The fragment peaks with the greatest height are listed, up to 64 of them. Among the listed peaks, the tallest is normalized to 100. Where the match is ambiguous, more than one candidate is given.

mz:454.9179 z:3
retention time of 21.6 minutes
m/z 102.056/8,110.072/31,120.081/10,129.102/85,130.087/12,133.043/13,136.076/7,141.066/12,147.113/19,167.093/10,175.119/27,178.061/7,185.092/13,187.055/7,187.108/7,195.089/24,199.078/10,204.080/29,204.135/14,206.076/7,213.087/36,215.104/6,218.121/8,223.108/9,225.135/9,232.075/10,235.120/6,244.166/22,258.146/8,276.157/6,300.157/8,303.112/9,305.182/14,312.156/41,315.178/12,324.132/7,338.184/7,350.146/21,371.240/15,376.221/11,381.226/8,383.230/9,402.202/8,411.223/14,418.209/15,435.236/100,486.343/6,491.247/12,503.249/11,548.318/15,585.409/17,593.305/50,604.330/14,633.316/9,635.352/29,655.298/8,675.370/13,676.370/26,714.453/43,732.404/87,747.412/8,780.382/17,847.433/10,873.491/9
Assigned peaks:
mz,ion
136.08,immonium Y
175.12,y1
218.12,y3(2+)
338.18,y2
402.20,internal TGKD
418.21,y3-17
435.24,y3
548.32,y4
635.35,y5
732.40,y6
847.43,y7
Proposed peptide: KTTGKDPSIPYR - 0.99
Modifications: none | Chemical formula: C60H99N17O19 | Monoisotopic mass: 1361.7303 Da | Precursor mass error: +1.1 ppm | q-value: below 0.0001
Another precursor seems to contribute: C(+57.02)AALDATGK (2+), giving y1 147.11, y2 204.14, b2 232.08, b3 303.11, y3 305.18, y4 376.22, y5 491.25, y6 604.33, y7 675.37

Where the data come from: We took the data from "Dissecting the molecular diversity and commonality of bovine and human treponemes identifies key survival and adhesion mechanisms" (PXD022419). Sample details: organism: Treponema phagedenis; material: cell pellet. The proteins had been digested by trypsin. Mass spectrometer used: Q Exactive.